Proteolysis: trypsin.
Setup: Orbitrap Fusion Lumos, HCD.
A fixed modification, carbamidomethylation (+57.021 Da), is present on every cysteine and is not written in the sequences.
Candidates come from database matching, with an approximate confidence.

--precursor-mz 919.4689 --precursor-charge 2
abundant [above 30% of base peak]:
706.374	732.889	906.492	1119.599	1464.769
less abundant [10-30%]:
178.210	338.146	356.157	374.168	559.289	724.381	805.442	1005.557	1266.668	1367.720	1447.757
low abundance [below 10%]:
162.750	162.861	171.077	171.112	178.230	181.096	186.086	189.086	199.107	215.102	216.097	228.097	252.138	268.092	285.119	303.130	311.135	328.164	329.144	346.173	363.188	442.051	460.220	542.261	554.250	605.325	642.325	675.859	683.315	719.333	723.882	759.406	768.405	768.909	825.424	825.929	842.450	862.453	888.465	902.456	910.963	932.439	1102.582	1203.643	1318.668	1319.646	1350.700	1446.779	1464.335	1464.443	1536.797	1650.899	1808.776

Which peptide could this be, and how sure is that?
STGGAPTFNVTVTK(gg)TDK [99%]

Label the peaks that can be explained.
363.188  y3
605.325  y4
706.374  y5
805.442  y6
906.492  y7
1005.557  y8
1119.599  y9
1266.668  y10
1367.720  y11
1464.769  y12
732.889  y12^2+
768.405  y13^2+
825.424  y15^2+
189.086  b2
303.130  b4
374.168  b5
719.333  b8
932.439  b10
1102.582  y9-NH3
1350.700  y11-NH3
1447.757  y12-NH3
723.882  y12-H2O^2+
724.381  y12-NH3^2+
759.406  y13-H2O^2+
171.077  b2-H2O
228.097  b3-H2O
285.119  b4-H2O
356.157  b5-H2O
554.250  b7-H2O
346.173  a5
910.963  prec-NH3^2+
171.112  internal PT-CO
181.096  internal PT-H2O
186.086  internal GGA
199.107  internal PT
216.097  internal TGG
460.220  internal PTFN
559.289  internal PTFNV
768.909  y13^2+ isotope
825.929  y15^2+ isotope

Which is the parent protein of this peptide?
Profilin-1 (PFN1, P07737), residues 92 to 108.

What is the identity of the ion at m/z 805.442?
The ion y6 gives the peak at m/z 805.442; it corresponds to the last 6 residues (VTKTDK), charge 1+.

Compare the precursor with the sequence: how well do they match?
Expected m/z 919.4682; deviation +0.8 ppm.